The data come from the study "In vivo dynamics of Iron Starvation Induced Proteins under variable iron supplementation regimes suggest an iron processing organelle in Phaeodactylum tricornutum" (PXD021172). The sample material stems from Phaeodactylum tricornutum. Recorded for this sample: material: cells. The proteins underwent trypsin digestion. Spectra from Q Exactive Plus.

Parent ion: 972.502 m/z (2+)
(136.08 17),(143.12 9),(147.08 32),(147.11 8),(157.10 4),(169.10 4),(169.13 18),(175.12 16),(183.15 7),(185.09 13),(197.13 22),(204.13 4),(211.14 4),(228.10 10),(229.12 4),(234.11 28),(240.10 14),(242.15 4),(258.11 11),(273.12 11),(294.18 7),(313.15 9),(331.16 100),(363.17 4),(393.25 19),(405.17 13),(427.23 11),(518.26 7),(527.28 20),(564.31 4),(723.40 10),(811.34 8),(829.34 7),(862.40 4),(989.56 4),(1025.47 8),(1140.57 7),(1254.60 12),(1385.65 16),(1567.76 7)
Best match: SM[Oxidation]GVFQYPVPVPVPVPSQ
Certainty: 90%
PTMs: oxidation on M2
Molecular formula: C91H138N20O25S
Calculated mass: 1942.9863 Da
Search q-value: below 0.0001
Protein's organism: Phaeodactylum tricornutum
Neutral mass: 1942.989 Da
Residues whose order the peaks leave open: S1-V9, P10-V11, P12-V13, P14-V15
Identified fragments: y3 (331.16) | y1 (147.08) | y2 (234.11) | int PV (197.13) | y5 (527.28) | int PVPV (393.25) | int PV-CO (169.13) | Imm-Y (136.08) | int PS (185.09) | y7 (723.40) | b3-CH4SO (228.10) | y3-H2O (313.15) | b7-H2O (811.34) | b9 (1025.47) | int PVP (294.18) | b8-CH4SO (862.40) | int GV (157.10)